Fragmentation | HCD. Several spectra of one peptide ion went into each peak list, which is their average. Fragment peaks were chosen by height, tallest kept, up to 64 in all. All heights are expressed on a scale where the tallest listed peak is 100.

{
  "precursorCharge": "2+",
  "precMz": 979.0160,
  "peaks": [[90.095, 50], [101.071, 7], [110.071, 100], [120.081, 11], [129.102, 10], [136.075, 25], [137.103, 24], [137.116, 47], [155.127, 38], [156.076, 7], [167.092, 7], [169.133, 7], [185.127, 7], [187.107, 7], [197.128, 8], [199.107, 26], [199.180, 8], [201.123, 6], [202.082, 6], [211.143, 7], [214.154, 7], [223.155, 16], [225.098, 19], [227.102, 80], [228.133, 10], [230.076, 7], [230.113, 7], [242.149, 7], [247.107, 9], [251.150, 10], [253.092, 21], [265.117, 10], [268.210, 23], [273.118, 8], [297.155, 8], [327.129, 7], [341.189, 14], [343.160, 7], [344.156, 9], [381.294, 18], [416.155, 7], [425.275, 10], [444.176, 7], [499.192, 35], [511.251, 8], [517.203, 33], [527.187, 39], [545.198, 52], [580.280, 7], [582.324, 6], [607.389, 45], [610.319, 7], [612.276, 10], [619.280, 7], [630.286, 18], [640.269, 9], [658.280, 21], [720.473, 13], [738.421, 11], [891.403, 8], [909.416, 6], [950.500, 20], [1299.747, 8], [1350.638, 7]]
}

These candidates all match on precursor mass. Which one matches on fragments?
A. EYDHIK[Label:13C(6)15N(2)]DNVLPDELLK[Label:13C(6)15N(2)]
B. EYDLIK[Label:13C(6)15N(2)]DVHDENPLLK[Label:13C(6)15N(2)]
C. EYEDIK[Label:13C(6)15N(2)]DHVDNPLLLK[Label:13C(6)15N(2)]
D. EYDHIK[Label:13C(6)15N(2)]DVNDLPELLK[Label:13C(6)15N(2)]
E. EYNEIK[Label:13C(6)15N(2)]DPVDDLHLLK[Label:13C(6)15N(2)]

D: EYDHIK[Label:13C(6)15N(2)]DVNDLPELLK[Label:13C(6)15N(2)]. Matched b and y ions stand at 8 for A, 3 for B, 3 for C, 12 for D and 3 for E.

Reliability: confident, 99%
Peak identities:
* 110.071 = H immonium
* 136.075 = Y immonium
* 137.116 = y(1)-H2O
* 155.127 = y(1)
* 265.117 = a(2)
* 268.210 = y(2)
* 343.160 = int NDL
* 381.294 = y(3)
* 416.155 = int YDH
* 444.176 = int DVND
* 517.203 = a(4)
* 527.187 = b(4)-H2O
* 545.198 = b(4)
* 582.324 = y(10) 2+
* 607.389 = y(5)
* 619.280 = b(10) 2+
* 630.286 = a(5)
* 640.269 = b(5)-H2O
* 658.280 = b(5)
* 720.473 = y(6)
* 891.403 = b(7)-H2O
* 909.416 = b(7)
* 1299.747 = y(11)
* 1350.638 = b(11)